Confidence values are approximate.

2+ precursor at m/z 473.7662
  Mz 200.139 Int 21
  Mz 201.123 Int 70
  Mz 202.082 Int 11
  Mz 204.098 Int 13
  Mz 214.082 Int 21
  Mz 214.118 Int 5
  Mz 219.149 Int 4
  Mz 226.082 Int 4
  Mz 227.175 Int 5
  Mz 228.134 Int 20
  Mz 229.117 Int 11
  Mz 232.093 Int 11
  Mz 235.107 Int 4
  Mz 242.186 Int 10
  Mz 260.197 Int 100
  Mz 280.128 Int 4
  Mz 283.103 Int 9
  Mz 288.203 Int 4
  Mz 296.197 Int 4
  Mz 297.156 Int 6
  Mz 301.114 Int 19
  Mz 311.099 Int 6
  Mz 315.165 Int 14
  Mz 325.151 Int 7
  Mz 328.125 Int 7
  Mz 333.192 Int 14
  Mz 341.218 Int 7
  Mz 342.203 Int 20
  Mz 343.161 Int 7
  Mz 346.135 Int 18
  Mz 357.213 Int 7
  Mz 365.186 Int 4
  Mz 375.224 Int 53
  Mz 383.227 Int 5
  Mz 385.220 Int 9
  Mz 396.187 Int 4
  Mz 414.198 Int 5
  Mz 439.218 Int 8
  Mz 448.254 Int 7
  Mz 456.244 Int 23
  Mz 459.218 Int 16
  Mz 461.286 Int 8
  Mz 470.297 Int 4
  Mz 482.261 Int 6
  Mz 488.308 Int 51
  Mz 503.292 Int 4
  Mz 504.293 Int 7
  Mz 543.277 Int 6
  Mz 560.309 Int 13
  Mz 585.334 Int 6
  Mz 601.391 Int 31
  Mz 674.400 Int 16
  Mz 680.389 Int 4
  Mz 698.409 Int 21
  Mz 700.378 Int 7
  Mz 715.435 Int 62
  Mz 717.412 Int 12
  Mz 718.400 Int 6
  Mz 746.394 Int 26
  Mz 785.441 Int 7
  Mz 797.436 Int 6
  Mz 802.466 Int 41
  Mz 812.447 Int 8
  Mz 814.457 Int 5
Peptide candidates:
1) (cam)-SSNLLDLK - 0.90
Modifications: carbamidomethylation on the N-terminus; Molecular formula: C40H71N11O15; Monoisotopic mass: 945.5131 Da; Intensity explained: 71%; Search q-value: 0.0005; Protein: Histone-arginine methyltransferase CARM1 (CARM1, Q86X55); Location: 463-470; Neutral mass: 945.518 Da; Order not fixed by the main ion series: L7-K8
Fragment annotation:
* 260.197 = y2
* 375.224 = y3
* 488.308 = y4
* 601.391 = y5
* 715.435 = y6
* 802.466 = y7
* 232.093 = b2
* 346.135 = b3
* 459.218 = b4
* 242.186 = y2-H2O
* 357.213 = y3-H2O
* 470.297 = y4-H2O
* 698.409 = y6-NH3
* 785.441 = y7-NH3
* 214.082 = b2-H2O
* 328.125 = b3-H2O
* 204.098 = a2
* 200.139 = internal-NL-CO
* 201.123 = internal-LD-CO
* 202.082 = internal-SN
* 227.175 = internal-LL
* 228.134 = internal-NL
* 229.117 = internal-LD
* 297.156 = internal-SNL-H2O
* 315.165 = internal-SNL
* 341.218 = internal-NLL
* 342.203 = internal-LLD
* 456.244 = internal-NLLD

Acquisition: Biological source: Homo sapiens. Sample details: strain: HEK293T; material: cells; genotype: wild type. Digestion was done with trypsin. Instrument: Q Exactive, HCD.